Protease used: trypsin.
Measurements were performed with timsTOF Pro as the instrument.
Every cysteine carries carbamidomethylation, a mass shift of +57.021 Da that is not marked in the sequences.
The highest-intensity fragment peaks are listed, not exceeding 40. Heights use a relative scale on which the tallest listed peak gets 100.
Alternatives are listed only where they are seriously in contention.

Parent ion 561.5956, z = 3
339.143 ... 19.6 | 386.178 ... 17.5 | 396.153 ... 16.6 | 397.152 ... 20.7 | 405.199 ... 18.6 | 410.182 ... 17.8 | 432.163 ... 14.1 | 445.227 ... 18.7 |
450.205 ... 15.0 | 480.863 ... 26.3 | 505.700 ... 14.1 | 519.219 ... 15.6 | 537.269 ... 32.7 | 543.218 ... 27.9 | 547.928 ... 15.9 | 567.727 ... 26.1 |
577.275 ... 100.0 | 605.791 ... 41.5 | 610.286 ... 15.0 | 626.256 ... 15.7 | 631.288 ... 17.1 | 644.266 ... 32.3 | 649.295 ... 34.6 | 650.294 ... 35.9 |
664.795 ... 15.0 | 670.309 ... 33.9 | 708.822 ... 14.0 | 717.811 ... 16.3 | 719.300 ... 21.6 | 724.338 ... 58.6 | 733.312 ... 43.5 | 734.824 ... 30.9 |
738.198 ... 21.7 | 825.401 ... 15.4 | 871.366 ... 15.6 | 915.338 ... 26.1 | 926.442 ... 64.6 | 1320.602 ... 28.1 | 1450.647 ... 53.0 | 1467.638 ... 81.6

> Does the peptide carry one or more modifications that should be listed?
Negative.

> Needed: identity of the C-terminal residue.
K (lysine).

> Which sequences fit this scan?
TIEEHFTTFGNQMK (prob. 0.99)

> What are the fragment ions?
577.275 y5, 724.338 y6, 825.401 y7, 926.442 y8, 605.791 y10^2, 670.309 y11^2, 734.824 y12^2, 610.286 b5, 1450.647 y12-H2O, 396.153 internal EEH, 543.218 internal EEHF

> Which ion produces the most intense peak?
That peak, m/z 577.275, is y5: the last 5 residues (GNQMK), charge 1+.